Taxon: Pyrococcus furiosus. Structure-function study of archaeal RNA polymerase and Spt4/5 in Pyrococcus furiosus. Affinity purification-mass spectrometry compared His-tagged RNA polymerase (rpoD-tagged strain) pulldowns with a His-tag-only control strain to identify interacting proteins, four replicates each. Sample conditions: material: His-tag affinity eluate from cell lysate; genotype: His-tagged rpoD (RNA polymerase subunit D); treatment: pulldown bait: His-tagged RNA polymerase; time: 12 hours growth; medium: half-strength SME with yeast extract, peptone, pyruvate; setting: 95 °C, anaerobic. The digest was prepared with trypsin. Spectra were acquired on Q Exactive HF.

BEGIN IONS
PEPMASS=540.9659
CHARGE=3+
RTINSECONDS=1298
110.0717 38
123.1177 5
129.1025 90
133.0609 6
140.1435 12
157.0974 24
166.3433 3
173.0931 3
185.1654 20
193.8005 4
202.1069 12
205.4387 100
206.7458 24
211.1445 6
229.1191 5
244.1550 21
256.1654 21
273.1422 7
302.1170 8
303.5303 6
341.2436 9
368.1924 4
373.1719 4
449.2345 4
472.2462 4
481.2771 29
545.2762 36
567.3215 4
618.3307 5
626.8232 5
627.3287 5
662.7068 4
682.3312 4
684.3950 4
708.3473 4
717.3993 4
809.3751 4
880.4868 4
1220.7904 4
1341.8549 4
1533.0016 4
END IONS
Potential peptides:
  GVVIDKEVVHPGM[Oxidation]PK | 0.90
Calculated monoisotopic mass: 1619.8705 Da | Protein match: Thermosome subunit (PFDSM3638_09940, A0A5C0XS07) | Location: 218-232 | Organism: Pyrococcus furiosus
Peak annotations:
immonium H: 110.0717
a2: 129.1025
b2: 157.0974
internal ID: 229.1191
b3: 256.1654
y5²⁺: 273.1422
internal PGM[Oxidation]: 302.1170
internal DKE: 373.1719
y5-CH4SO: 481.2771
y5: 545.2762
y11²⁺: 626.8232
y11²⁺ M+1: 627.3287
y6: 682.3312